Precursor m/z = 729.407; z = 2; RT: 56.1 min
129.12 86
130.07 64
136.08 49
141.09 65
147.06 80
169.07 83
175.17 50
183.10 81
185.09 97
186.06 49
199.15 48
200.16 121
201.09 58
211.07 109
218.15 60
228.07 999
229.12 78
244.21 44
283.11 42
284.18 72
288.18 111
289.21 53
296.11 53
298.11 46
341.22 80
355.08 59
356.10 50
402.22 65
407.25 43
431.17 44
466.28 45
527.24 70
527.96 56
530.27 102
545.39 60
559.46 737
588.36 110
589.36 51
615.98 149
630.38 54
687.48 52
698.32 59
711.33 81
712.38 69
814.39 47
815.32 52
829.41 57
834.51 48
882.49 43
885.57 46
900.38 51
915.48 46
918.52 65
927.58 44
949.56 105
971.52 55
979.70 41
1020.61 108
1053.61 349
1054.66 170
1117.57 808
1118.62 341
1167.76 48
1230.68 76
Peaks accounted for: 147.06 (y1), 218.15 (y2), 289.21 (y3), 402.22 (y4), 588.36 (y6), 687.48 (y7), 834.51 (y8), 949.56 (y9), 1020.61 (y10), 1117.57 (y11), 559.46 (y11(2+)), 1230.68 (y12), 615.98 (y12(2+)), 228.07 (b2), 341.22 (b3), 129.12 (y1-18), 211.07 (b2-17), 200.16 (a2 or y2-18), 589.36 (y6+i), 1118.62 (y11+i)
Call: INIPADM[Oxidation]VSVLAAK
Confidence: secure, 99%
Formula: C64H112N16O20S | Calculated mass: 1456.7960 Da | Explained intensity: 59% | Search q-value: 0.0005 | Taxon: Homo sapiens | Order not fixed by the main ion series: I1-N2, S9-V10

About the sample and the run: organism=Homo sapiens. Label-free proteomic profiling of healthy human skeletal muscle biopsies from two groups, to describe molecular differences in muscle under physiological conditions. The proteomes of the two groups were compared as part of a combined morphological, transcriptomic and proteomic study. Recorded for this sample: material: skeletal muscle biopsy; clinical group: healthy (no neuromuscular disorder); extract: whole tissue protein lysate, tryptic digest. Enzyme: trypsin. Data were collected with HCD fragmentation on Orbitrap Fusion Lumos. Low-resolution MS/MS; allow 0.5 m/z on fragment masses.